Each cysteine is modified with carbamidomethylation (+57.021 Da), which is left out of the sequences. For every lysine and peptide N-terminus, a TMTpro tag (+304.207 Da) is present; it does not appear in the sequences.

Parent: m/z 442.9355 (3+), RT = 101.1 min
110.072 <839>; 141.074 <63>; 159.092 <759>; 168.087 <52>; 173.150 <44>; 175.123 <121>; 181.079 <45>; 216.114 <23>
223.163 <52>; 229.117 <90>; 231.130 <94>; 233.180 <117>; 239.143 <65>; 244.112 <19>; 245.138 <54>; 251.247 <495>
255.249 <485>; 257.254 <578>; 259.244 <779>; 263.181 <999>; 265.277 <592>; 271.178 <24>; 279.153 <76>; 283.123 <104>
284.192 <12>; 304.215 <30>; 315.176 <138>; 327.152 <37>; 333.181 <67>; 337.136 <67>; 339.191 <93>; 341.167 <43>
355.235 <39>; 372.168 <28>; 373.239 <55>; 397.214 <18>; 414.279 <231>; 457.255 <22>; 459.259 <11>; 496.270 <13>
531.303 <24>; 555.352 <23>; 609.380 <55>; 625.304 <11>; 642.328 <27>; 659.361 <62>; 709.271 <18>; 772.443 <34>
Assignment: HLLQGWLR
Confidence: high
Mods: only the fixed ones; Molecular formula: C56[13C]7H100N16[15N]2O13; Share of listed intensity explained: 27%; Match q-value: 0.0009; Measured neutral mass: 1325.785 Da
Peak annotations:
- 110.07: imm. H
- 159.09: imm. W
- 414.28: a1
- 659.36: y5
- 355.24: LLQ internal
- 772.44: y6
- 372.17: QGW internal
- 642.33: y5-17
- 531.30: y4
- 271.18: y2-17
- 555.35: b2
- 457.26: y3-17

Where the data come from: The sample analysed here came from Cricetulus griseus. Sample details: run type: fraction series; strain: CHO-K1 GS; material: cells; extract: tryptic peptides, high pH reversed-phase fraction; fraction: fraction 4. For digestion, trypsin was used. Source instrument: timsTOF Pro.